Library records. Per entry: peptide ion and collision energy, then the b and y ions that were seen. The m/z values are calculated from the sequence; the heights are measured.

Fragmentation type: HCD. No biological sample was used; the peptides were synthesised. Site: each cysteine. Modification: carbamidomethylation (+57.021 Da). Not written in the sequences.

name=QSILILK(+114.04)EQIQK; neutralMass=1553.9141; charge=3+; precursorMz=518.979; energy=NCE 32
147.113 <39> y1; 216.098 <13> b2; 275.171 <27> y2; 329.182 <18> b3; 388.255 <27> y3
442.266 <22> b4; 444.251 <27> y6^2; 500.793 <57> y7^2; 516.314 <30> y4; 520.311 <3> b8^2
555.350 <11> b5; 557.335 <28> y8^2; 613.877 <12> y9^2; 645.357 <100> y5; 670.419 <2> y10^2
887.495 <71> y6; 1000.579 <50> y7; 1113.663 <10> y8; 1226.747 <3> y9
$$$$

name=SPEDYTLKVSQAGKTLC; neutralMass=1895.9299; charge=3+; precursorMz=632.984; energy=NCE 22
179.048 <72> y1; 185.092 <44> b2; 292.133 <9> y2; 314.135 <37> b3; 325.171 <2> y6^2
389.200 <9> y7^2; 393.180 <4> y3; 429.162 <41> b4; 432.716 <22> y8^2; 467.729 <9> b8^2
482.250 <9> y9^2; 517.264 <28> b9^2; 546.298 <26> y10^2; 560.780 <24> b10^2; 578.297 <63> y5
592.225 <26> b5; 602.840 <28> y11^2; 624.809 <30> b11^2; 649.334 <63> y6; 653.363 <94> y12^2
660.328 <37> b12^2; 693.273 <7> b6; 734.895 <78> y13^2; 752.886 <7> b14^2; 777.392 <19> y7
792.409 <87> y14^2; 806.357 <15> b7; 856.930 <100> y15^2; 859.952 <48> b16^2; 864.424 <30> y8
905.456 <6> y16^2; 934.452 <11> b8; 963.493 <7> y9; 1033.520 <9> b9; 1120.552 <4> b10
$$$$

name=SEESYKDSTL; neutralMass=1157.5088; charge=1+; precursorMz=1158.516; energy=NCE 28
217.082 <9> b2; 346.124 <18> b3; 433.157 <23> b4; 563.304 <79> y5; 596.220 <22> b5
724.315 <11> b6; 726.367 <30> y6; 813.399 <23> y7; 839.342 <100> b7; 926.374 <61> b8
942.441 <22> y8; 1027.422 <65> b9
$$$$

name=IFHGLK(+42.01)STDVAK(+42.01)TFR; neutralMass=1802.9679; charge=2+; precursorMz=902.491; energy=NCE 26
398.219 <20> b3; 423.235 <3> y3; 455.240 <4> b4; 568.324 <9> b5; 664.378 <4> y5
738.430 <16> b6; 763.446 <14> y6; 772.415 <100> y13^2; 845.949 <11> y14^2; 878.473 <3> y7
979.521 <3> y8; 1041.536 <3> b9; 1066.553 <23> y9; 1236.658 <24> y10; 1349.742 <11> y11
1406.764 <37> y12
$$$$

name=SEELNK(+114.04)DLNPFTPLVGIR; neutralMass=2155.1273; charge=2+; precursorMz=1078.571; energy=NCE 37
175.119 <14> y1; 217.082 <23> b2; 288.203 <3> y2; 345.224 <17> y3; 346.124 <25> b3
444.293 <7> y4; 459.209 <4> b4; 557.377 <2> y5; 573.251 <2> b5; 654.430 <50> y6
701.336 <1> b11^2; 755.477 <10> y7; 815.389 <4> b6; 902.546 <6> y8; 930.416 <3> b7
999.599 <100> y9; 1043.500 <1> b8; 1113.641 <35> y10; 1157.543 <1> b9; 1226.726 <20> y11
1341.753 <23> y12; 1583.890 <4> y13; 1697.933 <3> y14
$$$$

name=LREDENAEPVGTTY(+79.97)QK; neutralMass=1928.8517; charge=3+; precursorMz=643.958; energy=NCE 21
379.177 <3> b6^2; 389.163 <1> y6^2; 414.696 <11> b7^2; 479.217 <35> b8^2; 487.223 <100> y8^2
518.201 <2> y3; 527.744 <14> b9^2; 551.744 <4> y9^2; 577.278 <7> b10^2; 605.789 <3> b11^2
619.249 <3> y4; 643.305 <17> b5; 644.284 <20> y11^2; 656.312 <2> b12^2; 720.296 <6> y5
757.348 <6> b6; 777.318 <20> y6; 828.385 <14> b7; 876.386 <4> y7; 957.427 <54> b8
973.439 <43> y8
$$$$

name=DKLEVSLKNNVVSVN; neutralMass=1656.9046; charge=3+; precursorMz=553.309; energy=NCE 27
133.061 <100> y1; 232.129 <18> y2; 244.129 <7> b2; 319.161 <8> y3; 357.213 <5> b3
418.230 <3> y4; 486.256 <11> b4; 514.293 <1> b9^2; 571.314 <30> b10^2; 585.324 <23> b5
620.848 <33> b11^2; 670.383 <15> b12^2; 672.356 <6> b6; 713.899 <28> b13^2; 763.433 <10> b14^2
785.440 <11> b7; 913.535 <2> b8; 1240.690 <1> b11
$$$$

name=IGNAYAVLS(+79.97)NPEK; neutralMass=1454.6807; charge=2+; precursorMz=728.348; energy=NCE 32
147.113 <59> y1; 171.113 <21> b2; 276.155 <72> y2; 285.156 <100> b3; 356.193 <60> b4
373.208 <61> y3; 487.251 <50> y4; 519.256 <10> b5; 590.293 <12> b6; 654.249 <21> y5
866.402 <20> y7; 937.439 <44> y8; 1100.502 <30> y9
$$$$

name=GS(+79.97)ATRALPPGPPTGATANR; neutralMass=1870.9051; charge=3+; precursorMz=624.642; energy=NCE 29
175.119 <4> y1; 360.199 <2> y3; 394.206 <10> y8^2; 417.697 <10> b8^2; 442.733 <96> y9^2
461.247 <4> y4; 494.734 <1> b10^2; 519.770 <9> y11^2; 532.284 <5> y5; 543.261 <5> b11^2
568.296 <100> y12^2; 589.305 <20> y6; 690.353 <15> y7; 737.334 <27> b7; 787.406 <88> y8
824.450 <2> y17^2; 884.458 <18> y9; 941.480 <21> y10; 988.461 <25> b10; 1038.533 <24> y11
1135.585 <3> y12
$$$$

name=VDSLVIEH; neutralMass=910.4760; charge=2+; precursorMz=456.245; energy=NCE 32
156.077 <100> y1; 215.103 <56> b2; 285.119 <66> y2; 302.135 <19> b3; 398.203 <51> y3
415.219 <25> b4; 497.272 <48> y4; 610.356 <10> y5; 697.388 <33> y6; 812.415 <31> y7
$$$$

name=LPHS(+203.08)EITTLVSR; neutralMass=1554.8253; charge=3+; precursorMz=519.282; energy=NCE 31
175.119 <22> y1; 211.144 <36> b2; 262.151 <22> y2; 348.203 <82> b3; 361.219 <44> y3
474.303 <30> y4; 575.351 <53> y5; 676.399 <79> y6; 789.483 <71> y7; 918.525 <100> y8
$$$$

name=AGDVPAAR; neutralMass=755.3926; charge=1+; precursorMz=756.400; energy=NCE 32
175.119 <13> y1; 244.093 <7> b3; 246.156 <2> y2; 343.161 <3> b4; 414.246 <11> y4
440.214 <3> b5; 511.251 <2> b6; 513.314 <100> y5; 628.341 <1> y6
$$$$

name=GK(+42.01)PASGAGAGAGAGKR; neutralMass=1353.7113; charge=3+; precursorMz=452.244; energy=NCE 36
175.119 <34> y1; 216.140 <2> y4^2; 228.134 <63> b2; 244.651 <10> y5^2; 280.169 <10> y6^2
308.680 <11> y7^2; 344.198 <4> y8^2; 360.235 <14> y3; 372.709 <16> y9^2; 408.228 <8> y10^2
431.272 <8> y4; 436.738 <10> y11^2; 480.254 <20> y12^2; 488.294 <51> y5; 515.773 <17> y13^2
540.278 <3> b6; 559.331 <20> y6; 564.299 <34> y14^2; 616.353 <83> y7; 687.390 <31> y8
744.411 <84> y9; 815.448 <24> y10; 872.470 <44> y11; 959.502 <100> y12; 1030.539 <47> y13
$$$$

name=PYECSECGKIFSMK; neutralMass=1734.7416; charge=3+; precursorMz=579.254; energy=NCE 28
147.113 <21> y1; 261.123 <25> b2; 278.153 <6> y2; 365.185 <9> y3; 390.166 <11> b3
405.731 <3> y7^2; 485.746 <15> y8^2; 512.254 <14> y4; 550.197 <4> b4; 556.213 <2> b9^2
593.783 <13> y10^2; 612.755 <4> b10^2; 625.338 <13> y5; 637.229 <3> b5; 673.799 <43> y11^2
686.289 <2> b11^2; 729.805 <26> b12^2; 738.320 <87> y12^2; 766.271 <6> b6; 795.325 <2> b13^2
810.454 <10> y7; 819.852 <100> y13^2; 926.302 <2> b7; 970.485 <9> y8; 983.323 <2> b8
1099.527 <3> y9; 1111.418 <4> b9; 1186.559 <6> y10; 1346.590 <2> y11
$$$$